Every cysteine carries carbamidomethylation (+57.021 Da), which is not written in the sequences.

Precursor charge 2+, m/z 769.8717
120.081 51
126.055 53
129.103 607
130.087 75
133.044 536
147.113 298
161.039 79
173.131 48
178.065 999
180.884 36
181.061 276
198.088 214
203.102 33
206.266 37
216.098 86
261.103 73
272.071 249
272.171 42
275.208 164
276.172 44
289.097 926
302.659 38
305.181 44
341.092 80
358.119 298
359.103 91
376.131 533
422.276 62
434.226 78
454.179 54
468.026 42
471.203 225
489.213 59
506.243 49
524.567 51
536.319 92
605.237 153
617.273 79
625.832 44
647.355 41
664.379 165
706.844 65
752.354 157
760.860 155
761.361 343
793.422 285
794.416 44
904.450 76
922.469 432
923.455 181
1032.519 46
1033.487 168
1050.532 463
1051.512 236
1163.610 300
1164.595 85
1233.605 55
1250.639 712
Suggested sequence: CQSLQEEQNFKK
Assignment confidence: almost certain
Competing matches: none close
Calculated mass: 1537.7195 Da
Share of listed intensity explained: 73%
Bond coverage: 10 of 11
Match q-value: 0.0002
Measured neutral mass: 1537.729 Da
Peak labels: [(120.081, "immonium F"), (129.103, "y1-H2O"), (130.087, "y1-NH3"), (133.044, "a1"), (147.113, "y1"), (198.088, "int. QS-H2O"), (216.098, "int. QS"), (261.103, "a2"), (272.071, "b2-NH3"), (275.208, "y2"), (276.172, "int. FK"), (289.097, "b2"), (358.119, "b3-H2O"), (359.103, "b3-NH3"), (376.131, "b3"), (422.276, "y3"), (471.203, "b4-H2O"), (489.213, "b4"), (536.319, "y4"), (617.273, "b5"), (625.832, "y10²⁺"), (647.355, "y5-NH3"), (664.379, "y5"), (760.860, "parent-H2O²⁺"), (761.361, "parent-NH3²⁺"), (793.422, "y6"), (904.450, "y7-H2O"), (922.469, "y7"), (1032.519, "y8-H2O"), (1033.487, "y8-NH3"), (1050.532, "y8"), (1163.610, "y9"), (1233.605, "y10-NH3"), (1250.639, "y10")]

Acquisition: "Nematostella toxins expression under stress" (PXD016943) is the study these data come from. organism=Nematostella vectensis. Sample conditions: material: whole polyps (3 females pooled); strain: North Carolina population; treatment: control (20 °C, normal conditions). Peptides were produced with trypsin as the protease. MS instrument: Q Exactive | fragmentation: HCD.